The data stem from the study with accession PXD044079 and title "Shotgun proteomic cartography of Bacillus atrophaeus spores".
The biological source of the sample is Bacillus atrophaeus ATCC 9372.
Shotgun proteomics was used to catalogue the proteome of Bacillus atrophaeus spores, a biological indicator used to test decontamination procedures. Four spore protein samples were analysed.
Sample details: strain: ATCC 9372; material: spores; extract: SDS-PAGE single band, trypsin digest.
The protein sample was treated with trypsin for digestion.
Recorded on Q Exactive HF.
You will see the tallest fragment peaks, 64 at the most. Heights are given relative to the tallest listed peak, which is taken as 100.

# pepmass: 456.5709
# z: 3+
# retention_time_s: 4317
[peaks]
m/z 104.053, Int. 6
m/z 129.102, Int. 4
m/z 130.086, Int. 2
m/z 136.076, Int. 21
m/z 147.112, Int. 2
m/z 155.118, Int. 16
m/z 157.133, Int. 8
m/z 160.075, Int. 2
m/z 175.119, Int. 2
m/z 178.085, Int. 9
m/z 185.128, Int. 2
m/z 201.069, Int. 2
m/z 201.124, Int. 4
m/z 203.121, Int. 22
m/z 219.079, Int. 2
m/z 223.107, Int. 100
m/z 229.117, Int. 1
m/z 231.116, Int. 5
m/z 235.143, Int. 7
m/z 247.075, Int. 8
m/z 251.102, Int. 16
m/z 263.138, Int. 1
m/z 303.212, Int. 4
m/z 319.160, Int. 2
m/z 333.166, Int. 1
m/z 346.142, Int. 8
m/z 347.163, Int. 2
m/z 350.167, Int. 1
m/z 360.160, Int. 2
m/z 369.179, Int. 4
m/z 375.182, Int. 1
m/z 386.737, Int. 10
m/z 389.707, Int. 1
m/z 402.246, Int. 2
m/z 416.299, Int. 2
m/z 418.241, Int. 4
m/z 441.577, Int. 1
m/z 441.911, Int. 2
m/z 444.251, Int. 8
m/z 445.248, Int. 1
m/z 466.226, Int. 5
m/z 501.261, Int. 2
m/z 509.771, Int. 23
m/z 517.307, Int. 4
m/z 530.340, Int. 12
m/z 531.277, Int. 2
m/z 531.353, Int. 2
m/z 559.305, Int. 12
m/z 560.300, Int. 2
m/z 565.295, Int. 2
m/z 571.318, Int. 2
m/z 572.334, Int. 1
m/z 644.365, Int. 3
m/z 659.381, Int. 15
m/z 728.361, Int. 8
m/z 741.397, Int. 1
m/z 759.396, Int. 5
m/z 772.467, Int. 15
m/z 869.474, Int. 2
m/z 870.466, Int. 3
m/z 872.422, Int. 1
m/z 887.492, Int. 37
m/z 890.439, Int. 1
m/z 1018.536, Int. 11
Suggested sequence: SYVMDLENIRK
Probability correct: 99%
PTMs: none
Precursor error: -0.4 ppm
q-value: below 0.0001
Species: Bacillus atrophaeus
Residues whose order the peaks leave open: S1-Y2
Interpreted peaks: 104.05 [imm(M)] | 129.10 [y1-H2O] | 130.09 [y1-NH3] | 136.08 [imm(Y)] | 147.11 [y1] | 201.12 [DL-CO internal] | 203.12 [VM-CO internal] | 219.08 [MD-CO internal] | 223.11 [a2] | 229.12 [DL internal] | 231.12 [VM internal] | 235.14 [YV-CO internal] | 247.08 [MD internal] | 251.10 [b2] | 263.14 [YV internal] | 303.21 [y2] | 346.14 [VMD internal] | 350.17 [b3] | 360.16 [MDL internal] | 386.74 [y6²⁺] | 416.30 [y3] | 444.25 [y7²⁺] | 501.26 [y8-NH3²⁺] | 509.77 [y8²⁺] | 530.34 [y4] | 559.31 [y9²⁺] | 659.38 [y5] | 772.47 [y6] | 869.47 [y7-H2O] | 870.47 [y7-NH3] | 887.49 [y7] | 1018.54 [y8]